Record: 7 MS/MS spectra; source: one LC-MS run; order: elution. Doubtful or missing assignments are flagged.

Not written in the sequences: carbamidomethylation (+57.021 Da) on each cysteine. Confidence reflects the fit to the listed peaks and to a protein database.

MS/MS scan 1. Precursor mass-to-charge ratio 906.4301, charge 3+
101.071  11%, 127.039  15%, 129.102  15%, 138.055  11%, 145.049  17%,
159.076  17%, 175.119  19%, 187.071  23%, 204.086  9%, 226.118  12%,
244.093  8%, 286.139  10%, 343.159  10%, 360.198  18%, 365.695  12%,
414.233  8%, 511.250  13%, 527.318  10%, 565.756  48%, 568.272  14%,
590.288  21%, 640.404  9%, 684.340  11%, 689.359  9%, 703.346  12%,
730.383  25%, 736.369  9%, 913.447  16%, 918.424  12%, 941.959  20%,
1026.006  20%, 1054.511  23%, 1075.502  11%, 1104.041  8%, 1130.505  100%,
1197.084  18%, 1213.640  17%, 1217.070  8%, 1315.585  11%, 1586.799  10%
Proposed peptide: KEGVILTNESAASTGQPDNDVTEGQR as its M+1 isotope 80%
Fragment ions:
immonium Q: 101.071
SA internal: 159.076
y1+: 175.119
EG internal: 187.071
QP internal: 226.118
NE internal: 244.093
EGV internal: 286.139
y3+: 360.198
b4+: 414.233
b5+: 527.318
y10++: 565.756
y5+: 590.288
b6+: 640.404
y6+: 689.359
y8+: 918.424
y10+: 1130.505
b12+: 1213.640
y12+: 1315.585
b16+: 1586.799

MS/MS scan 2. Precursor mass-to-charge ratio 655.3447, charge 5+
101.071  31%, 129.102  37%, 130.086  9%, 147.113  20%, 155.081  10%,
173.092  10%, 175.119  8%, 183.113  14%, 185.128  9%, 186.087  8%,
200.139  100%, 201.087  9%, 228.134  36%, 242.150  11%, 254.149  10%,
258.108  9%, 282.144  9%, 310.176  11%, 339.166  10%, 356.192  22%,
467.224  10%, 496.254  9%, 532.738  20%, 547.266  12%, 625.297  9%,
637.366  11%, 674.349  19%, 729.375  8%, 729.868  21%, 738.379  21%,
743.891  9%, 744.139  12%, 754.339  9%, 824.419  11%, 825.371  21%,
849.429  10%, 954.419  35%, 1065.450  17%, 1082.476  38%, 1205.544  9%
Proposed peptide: EAVGQLKPTGKEDTQTLQSLQKENQELMK as its M+1 isotope 60%
Fragment ions:
immonium Q: 101.071
y1-H2O+: 129.102
y1-NH3+: 130.086
y1+: 147.113
a2+: 173.092
b2+: 201.087
AVG internal: 228.134
b3-H2O+: 282.144
b4-H2O+: 339.166
AVGQ internal: 356.192
b5-H2O+: 467.224
y11++: 674.349
y12-H2O++: 729.375
y12-NH3++: 729.868
y12++: 738.379
y22+++: 849.429

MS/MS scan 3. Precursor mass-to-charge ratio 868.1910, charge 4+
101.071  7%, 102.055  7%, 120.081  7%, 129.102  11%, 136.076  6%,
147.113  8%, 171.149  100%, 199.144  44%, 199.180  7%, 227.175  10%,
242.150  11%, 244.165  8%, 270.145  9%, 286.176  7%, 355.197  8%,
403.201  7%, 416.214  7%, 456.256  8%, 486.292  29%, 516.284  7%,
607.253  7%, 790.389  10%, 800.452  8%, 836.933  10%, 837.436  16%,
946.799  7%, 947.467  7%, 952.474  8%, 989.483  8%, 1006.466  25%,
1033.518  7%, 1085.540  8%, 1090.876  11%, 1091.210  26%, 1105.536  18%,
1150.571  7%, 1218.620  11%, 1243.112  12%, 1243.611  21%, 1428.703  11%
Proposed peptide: VVSSLQQEIWEEEDLNRKEIQDSQVPLEK as its M+1 isotope 25% / VVSSLQQEIWEEEDLN[Deamidated]RKEIQDSQVPLEK 20% / VVSSLQQ[Deamidated]EIWEEEDLNRKEIQDSQVPLEK 20% / VVSSLQQEIWEEEDLNRKEIQ[Deamidated]DSQVPLEK 15%
Protein's organism: Homo sapiens
Fragment ions (first sequence):
immonium Q: 101.071
immonium E: 102.055
y1-H2O+: 129.102
y1+: 147.113
a2+: 171.149
b2+: 199.144
LQ internal: 242.150
b3+: 286.176
b4-H2O+: 355.197
SSLQ internal: 416.214
b5+: 486.292
y7+: 800.452
y23+++: 952.474
y27+++: 1090.876
y27+++ iso1: 1091.210
y20++: 1243.112
y20++ iso1: 1243.611
b12+: 1428.703

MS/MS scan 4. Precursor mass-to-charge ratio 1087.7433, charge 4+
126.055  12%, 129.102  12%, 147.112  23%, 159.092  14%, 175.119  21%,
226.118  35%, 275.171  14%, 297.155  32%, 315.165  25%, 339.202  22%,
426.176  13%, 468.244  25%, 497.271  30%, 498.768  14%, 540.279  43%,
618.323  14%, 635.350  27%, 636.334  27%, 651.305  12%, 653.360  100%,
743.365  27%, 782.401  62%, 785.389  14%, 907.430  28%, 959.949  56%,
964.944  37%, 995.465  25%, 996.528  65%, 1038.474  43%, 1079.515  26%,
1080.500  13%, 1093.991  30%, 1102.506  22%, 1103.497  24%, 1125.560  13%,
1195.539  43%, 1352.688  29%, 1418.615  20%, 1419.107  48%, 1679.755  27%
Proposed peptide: LSNPQIEWQNSTIDSEDGEQFDNMTDGVAEPMHGSLAGVK as its M+1 isotope 90%
Modifications: none; Protein's organism: Homo sapiens
Fragment ions:
y1-H2O+: 129.102
y1+: 147.112
immonium W: 159.092
PQ internal: 226.118
b3-H2O+: 297.155
b3+: 315.165
PQI internal: 339.202
PQIE internal: 468.244
y10++: 498.768
b5+: 540.279
b6-H2O+: 635.350
b6-NH3+: 636.334
b6+: 653.360
b7+: 782.401
y18++: 907.430
y19++: 964.944
y10+: 996.528
y20++: 1038.474
b9-NH3+: 1079.515
y21-NH3++: 1093.991
y21++: 1102.506
y11+: 1125.560
y23++: 1195.539
y14+: 1352.688
y27++: 1418.615
y27++ iso1: 1419.107

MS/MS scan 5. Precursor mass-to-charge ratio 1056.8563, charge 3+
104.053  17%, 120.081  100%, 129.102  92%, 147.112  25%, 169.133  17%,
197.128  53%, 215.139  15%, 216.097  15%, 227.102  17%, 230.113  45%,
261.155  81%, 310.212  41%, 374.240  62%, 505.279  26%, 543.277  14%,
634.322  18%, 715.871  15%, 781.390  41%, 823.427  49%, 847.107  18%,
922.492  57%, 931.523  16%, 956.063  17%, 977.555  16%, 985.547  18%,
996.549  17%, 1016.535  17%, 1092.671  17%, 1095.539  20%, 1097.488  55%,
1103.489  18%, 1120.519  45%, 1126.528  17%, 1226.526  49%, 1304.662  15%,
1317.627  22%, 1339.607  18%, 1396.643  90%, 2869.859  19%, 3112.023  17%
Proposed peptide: GKEDLQTNSFPVLLTQGLESNDFEMLNK as its M+1 isotope 65% / GKEDLQTN[Deamidated]SFPVLLTQGLESNDFEMLNK 15% / GKEDLQ[Deamidated]TNSFPVLLTQGLESNDFEMLNK 5%
Protein's organism: Homo sapiens
Fragment ions (first sequence):
immonium M: 104.053
immonium F: 120.081
y1-H2O+: 129.102
y1+: 147.112
PV-CO internal: 169.133
PV internal: 197.128
LT internal: 215.139
TN internal: 216.097
QT internal: 230.113
y2+: 261.155
PVL internal: 310.212
y3+: 374.240
y4+: 505.279
b5+: 543.277
y5+: 634.322
y6+: 781.390
y9+: 1097.488
b10-NH3+: 1103.489
b10+: 1120.519
y10+: 1226.526
y11+: 1339.607
y12+: 1396.643

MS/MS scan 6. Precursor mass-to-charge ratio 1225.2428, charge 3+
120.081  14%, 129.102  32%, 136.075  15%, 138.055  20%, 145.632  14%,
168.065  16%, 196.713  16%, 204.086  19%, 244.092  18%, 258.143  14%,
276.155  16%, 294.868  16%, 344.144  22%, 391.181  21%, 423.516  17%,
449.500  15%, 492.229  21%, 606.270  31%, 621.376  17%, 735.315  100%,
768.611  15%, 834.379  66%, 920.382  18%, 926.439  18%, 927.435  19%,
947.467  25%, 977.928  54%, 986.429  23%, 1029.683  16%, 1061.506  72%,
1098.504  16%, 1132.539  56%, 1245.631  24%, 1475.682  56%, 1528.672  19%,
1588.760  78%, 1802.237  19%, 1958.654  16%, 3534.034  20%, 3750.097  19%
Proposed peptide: QKQMGQEIGNELDEQNEIIDDLANLVENTDEK as its M+1 isotope 75%
Fragment ions:
b2-H2O++: 120.081
y1-H2O+: 129.102
NE internal: 244.092
y2-H2O+: 258.143
y2+: 276.155
IDD internal: 344.144
y3+: 391.181
y4+: 492.229
y5+: 606.270
y6+: 735.315
y7+: 834.379
b8-NH3+: 926.439
b8-NH3+ iso1: 927.435
y8+: 947.467
b17-NH3++: 977.928
b17++: 986.429
y9+: 1061.506
y10+: 1132.539
y11+: 1245.631
y13+: 1475.682
y14+: 1588.760

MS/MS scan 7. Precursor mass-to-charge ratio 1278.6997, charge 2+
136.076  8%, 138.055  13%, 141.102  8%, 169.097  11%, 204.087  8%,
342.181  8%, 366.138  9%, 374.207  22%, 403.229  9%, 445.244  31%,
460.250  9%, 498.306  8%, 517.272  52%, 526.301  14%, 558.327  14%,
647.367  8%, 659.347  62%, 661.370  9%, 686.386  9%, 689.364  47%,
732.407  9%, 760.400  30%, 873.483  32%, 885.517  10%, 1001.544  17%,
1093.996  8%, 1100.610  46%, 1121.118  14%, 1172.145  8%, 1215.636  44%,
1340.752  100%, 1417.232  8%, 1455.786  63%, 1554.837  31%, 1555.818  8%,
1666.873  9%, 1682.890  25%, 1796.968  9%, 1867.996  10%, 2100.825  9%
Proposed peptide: APFPLYALQVDPSTGLLIAAGGGGAAK as its M+1 isotope 90%
Modifications: none; Protein's organism: Homo sapiens
Fragment ions:
immonium Y: 136.076
a2+: 141.102
b2+: 169.097
PFP internal: 342.181
PLY internal: 374.207
y5+: 403.229
PLYA internal: 445.244
y6+: 460.250
a5+: 498.306
y7+: 517.272
b5+: 526.301
PLYAL internal: 558.327
y9+: 659.347
a6+: 661.370
PLYALQ internal: 686.386
b6+: 689.364
a7+: 732.407
b7+: 760.400
b8+: 873.483
y11+: 885.517
b9+: 1001.544
b10+: 1100.610
b11+: 1215.636
y16+: 1340.752
y17+: 1455.786
y18+: 1554.837
y19+: 1682.890

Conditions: The analysed material came from Homo sapiens. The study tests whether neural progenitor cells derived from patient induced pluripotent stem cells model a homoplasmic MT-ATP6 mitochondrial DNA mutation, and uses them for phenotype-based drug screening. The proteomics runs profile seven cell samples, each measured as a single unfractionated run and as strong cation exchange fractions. Protein cleavage by trypsin. Tandem mass spectra were obtained by HCD.